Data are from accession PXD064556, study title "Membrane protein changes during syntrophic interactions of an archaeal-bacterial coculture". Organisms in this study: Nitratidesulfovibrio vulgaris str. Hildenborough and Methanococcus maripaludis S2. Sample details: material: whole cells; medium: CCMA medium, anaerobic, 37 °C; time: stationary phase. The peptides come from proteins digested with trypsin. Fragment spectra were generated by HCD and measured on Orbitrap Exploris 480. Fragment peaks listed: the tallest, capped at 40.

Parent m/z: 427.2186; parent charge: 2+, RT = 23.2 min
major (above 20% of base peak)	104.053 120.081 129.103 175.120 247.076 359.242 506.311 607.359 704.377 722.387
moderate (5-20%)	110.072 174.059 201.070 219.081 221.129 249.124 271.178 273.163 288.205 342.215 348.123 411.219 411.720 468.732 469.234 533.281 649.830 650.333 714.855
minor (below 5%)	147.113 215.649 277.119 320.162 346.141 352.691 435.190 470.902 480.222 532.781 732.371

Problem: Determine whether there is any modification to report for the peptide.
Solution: Nope.

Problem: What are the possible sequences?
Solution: MDTFAIR (high, 99%)

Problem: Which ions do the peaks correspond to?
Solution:
175.12 y1
288.21 y2
359.24 y3
506.31 y4
607.36 y5
722.39 y6
247.08 b2
348.12 b3
271.18 y2-NH3
342.22 y3-NH3
704.38 y6-H2O
352.69 y6-H2O++
219.08 a2
221.13 int. TF-CO
249.12 int. TF
320.16 int. TFA
435.19 int. DTFA
104.05 imm(M)
120.08 imm(F)

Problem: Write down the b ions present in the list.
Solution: b2 and b3.

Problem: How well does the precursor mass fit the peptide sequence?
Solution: m/z calculated: 427.2155. Resulting error: +7.3 ppm.